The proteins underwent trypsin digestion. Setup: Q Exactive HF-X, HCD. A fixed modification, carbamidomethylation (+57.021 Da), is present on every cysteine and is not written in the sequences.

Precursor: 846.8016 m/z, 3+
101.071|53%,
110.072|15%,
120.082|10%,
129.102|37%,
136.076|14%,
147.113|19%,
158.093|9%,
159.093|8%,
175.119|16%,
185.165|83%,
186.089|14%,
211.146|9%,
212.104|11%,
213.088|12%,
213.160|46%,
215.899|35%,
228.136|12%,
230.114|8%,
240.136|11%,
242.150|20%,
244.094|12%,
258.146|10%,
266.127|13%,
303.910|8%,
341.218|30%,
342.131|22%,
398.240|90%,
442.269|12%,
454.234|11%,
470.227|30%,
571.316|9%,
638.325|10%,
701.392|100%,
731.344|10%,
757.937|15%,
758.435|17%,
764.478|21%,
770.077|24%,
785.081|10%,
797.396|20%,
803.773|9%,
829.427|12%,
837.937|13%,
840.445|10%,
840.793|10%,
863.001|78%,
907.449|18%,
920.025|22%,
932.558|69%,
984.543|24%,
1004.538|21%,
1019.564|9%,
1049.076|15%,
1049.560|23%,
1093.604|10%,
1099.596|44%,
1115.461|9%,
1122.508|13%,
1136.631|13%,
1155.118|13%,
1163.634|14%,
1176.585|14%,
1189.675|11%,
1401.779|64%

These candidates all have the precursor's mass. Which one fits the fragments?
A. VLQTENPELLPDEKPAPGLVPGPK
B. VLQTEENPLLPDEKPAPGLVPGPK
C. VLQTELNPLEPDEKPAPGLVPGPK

B: VLQTEENPLLPDEKPAPGLVPGPK.

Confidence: 0.99
Fragment assignments: 101.071 Imm-Q | 129.102 y1-H2O | 147.113 y1 | 185.165 a2 | 211.146 internal PL | 212.104 internal NP | 213.088 internal PD | 213.160 b2 | 230.114 internal QT | 240.136 internal EK-H2O | 242.150 internal LQ | 244.094 internal EN | 258.146 internal EK | 341.218 b3 | 342.131 internal PDE | 398.240 y4 | 442.269 b4 | 454.234 internal ENPL | 470.227 internal PDEK | 571.316 b5 | 701.392 y14 2+ | 757.937 y15 2+ | 758.435 y15 2+ isotope | 764.478 y8 | 840.793 precursor-H2O 3+ | 863.001 y17 2+ | 920.025 y18 2+ | 932.558 y10 | 984.543 y19 2+ | 1049.076 y20 2+ | 1099.596 y21 2+ | 1155.118 y22-NH3 2+ | 1163.634 y22 2+ | 1189.675 y12 | 1401.779 y14